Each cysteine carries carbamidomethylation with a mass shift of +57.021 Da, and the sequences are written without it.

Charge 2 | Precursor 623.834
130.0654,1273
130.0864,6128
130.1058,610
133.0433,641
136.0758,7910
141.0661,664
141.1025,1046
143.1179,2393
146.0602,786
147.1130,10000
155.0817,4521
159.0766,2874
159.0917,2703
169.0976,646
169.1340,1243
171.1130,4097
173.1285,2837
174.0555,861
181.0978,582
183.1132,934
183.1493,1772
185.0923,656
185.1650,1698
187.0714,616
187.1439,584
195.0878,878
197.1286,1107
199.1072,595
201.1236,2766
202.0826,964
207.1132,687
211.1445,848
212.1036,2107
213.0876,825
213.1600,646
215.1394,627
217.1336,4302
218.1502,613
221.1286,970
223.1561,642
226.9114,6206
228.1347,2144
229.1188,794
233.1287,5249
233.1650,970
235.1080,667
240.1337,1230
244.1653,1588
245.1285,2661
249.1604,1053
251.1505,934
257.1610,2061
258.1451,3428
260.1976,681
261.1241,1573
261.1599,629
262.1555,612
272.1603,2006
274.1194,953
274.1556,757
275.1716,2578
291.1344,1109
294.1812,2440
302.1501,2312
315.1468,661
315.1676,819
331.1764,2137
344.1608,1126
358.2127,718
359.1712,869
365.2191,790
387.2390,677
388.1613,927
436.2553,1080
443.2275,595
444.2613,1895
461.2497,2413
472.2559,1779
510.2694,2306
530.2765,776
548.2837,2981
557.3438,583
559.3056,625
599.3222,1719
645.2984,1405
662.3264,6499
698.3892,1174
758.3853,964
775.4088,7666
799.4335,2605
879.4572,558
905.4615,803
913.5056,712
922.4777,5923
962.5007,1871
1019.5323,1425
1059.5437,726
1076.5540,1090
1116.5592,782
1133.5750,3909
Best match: LGGPFLNSWQK [near certain]
Formula: C59H87N15O15; Calculated mass: 1245.6506 Da; Matched intensity: 54%; Bonds covered: 10 of 10; Protein: G protein-coupled receptor kinase (Q9N2R0); Location: 565-575; Observed mass: 1245.653 Da; Stretches of unproven order: none
Fragment annotation: 147.1130 y1, 275.1716 y2, 461.2497 y3, 548.2837 y4, 662.3264 y5, 775.4088 y6, 922.4777 y7, 1019.5323 y8, 510.2694 y8^2, 1076.5540 y9, 1133.5750 y10, 171.1130 b2, 228.1347 b3, 472.2559 b5, 130.0864 y1-NH3, 257.1610 y2-H2O, 258.1451 y2-NH3, 530.2765 y4-H2O, 645.2984 y5-NH3, 758.3853 y6-NH3, 143.1179 a2, 444.2613 a5, 155.0817 internal GP, 202.0826 internal NS, 212.1036 internal GGP, 217.1336 internal PF-CO, 233.1650 internal FL-CO, 245.1285 internal PF, 261.1599 internal FL, 274.1194 internal SW, 302.1501 internal GPF, 315.1468 internal WQ, 315.1676 internal LNS, 358.2127 internal PFL, 359.1712 internal GGPF, 388.1613 internal NSW, 159.0917 imm(W)

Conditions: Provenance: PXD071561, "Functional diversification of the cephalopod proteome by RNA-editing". The sample material stems from Doryteuthis pealeii. Proteins were proteolysed with trypsin. Spectra were acquired by HCD fragmentation; the instrument was Orbitrap Exploris 480.